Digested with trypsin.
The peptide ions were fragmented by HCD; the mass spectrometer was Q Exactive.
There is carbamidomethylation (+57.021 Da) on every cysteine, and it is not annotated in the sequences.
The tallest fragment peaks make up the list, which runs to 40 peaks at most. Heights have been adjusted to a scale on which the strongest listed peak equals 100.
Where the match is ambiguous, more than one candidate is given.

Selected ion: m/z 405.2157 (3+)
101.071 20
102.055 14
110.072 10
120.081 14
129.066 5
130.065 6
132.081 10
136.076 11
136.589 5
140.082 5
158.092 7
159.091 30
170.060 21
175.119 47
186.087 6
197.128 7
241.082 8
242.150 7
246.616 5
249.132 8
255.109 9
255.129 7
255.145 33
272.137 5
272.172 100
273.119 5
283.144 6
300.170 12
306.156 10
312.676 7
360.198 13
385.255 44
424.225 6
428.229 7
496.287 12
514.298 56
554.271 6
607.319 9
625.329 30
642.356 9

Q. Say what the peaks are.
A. 175.119 is y_1 +R, 272.172 is y_2 +P, 136.589 is y_2++, 385.255 is y_3 +L, 514.298 is y_4 +E, 642.356 is y_5 +Q, 300.170 is b_2 +WL, 428.229 is b_3 +Q, 158.092 is y_1-NH3, 255.145 is y_2-NH3, 496.287 is y_4-H2O, 625.329 is y_5-NH3, 312.676 is y_5-H2O++, 554.271 is b_5-H2O, 607.319 is parent++, 186.087 is internal QG, 242.150 is internal LQ, 255.109 is internal QGS-H2O, 273.119 is internal QGS, 101.071 is immonium Q, 102.055 is immonium E, 159.091 is immonium W

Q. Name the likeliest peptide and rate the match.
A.
1. WLQGSQELPR, probability 0.99

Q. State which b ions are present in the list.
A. b2 and b3.